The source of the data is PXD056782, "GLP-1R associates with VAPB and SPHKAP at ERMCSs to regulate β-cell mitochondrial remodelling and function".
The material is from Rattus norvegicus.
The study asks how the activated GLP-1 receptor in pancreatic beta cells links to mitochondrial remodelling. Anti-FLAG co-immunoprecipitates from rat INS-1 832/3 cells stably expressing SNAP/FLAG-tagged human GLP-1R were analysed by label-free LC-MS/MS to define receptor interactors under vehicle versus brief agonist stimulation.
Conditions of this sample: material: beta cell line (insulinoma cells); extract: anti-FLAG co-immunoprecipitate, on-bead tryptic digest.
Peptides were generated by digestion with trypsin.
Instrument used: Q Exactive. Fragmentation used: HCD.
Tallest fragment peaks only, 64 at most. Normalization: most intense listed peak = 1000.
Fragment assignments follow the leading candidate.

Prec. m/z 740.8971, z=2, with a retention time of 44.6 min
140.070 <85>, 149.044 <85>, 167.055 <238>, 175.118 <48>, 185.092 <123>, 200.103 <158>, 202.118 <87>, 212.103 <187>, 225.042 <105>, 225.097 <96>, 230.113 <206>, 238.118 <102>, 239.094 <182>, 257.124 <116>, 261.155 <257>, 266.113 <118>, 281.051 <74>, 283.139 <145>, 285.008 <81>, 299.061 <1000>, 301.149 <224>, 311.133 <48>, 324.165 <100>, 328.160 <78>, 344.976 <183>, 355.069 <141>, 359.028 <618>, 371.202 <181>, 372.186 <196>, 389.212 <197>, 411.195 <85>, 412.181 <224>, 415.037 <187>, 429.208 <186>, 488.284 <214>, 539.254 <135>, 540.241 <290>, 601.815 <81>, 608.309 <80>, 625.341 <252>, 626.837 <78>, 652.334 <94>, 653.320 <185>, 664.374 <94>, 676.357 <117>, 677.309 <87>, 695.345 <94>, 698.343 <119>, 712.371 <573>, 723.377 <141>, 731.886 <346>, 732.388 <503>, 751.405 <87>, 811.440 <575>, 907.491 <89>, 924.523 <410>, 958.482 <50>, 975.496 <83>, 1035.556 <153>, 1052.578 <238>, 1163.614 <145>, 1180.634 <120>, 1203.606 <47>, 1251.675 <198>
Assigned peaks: 811.440 -> y7; 712.371 -> y6; 732.388 -> precursor-NH3++; 924.523 -> y8; 731.886 -> precursor-H2O++; 540.241 -> b5-NH3; 261.155 -> y2; 625.341 -> y5; 1052.578 -> y9; 301.149 -> b3; 412.181 -> b4-NH3; 488.284 -> y4; 230.113 -> b2; 1251.675 -> y11; 389.212 -> y3; 372.186 -> y3-NH3; 212.103 -> b2-H2O; 429.208 -> b4; 653.320 -> b6-NH3; 371.202 -> y3-H2O; 200.103 -> internal AQ; 1035.556 -> y9-NH3; 1163.614 -> y10-NH3; 283.139 -> b3-H2O; 539.254 -> b5-H2O; 1180.634 -> y10; 257.124 -> internal QQ; 324.165 -> internal VSH; 225.097 -> internal SH; 652.334 -> b6-H2O; 695.345 -> y6-NH3; 907.491 -> y8-NH3; 202.118 -> a2; 751.405 -> b7-H2O; 411.195 -> b4-H2O; 975.496 -> b9-H2O; 601.815 -> b11-H2O++; 608.309 -> y5-NH3; 328.160 -> internal AQQ; 1203.606 -> b11-NH3
Matches:
  QTAQQIVSHVQNK (high)
PTMs: none | Molecular formula: C62H105N21O21 | Monoisotopic mass: 1479.7794 Da | Protein: Family with sequence similarity 120 member A (Fam120a, D4AB03) | Neutral mass: 1479.780 Da | Order not fixed by the main ion series: Q1-T2, N12-K13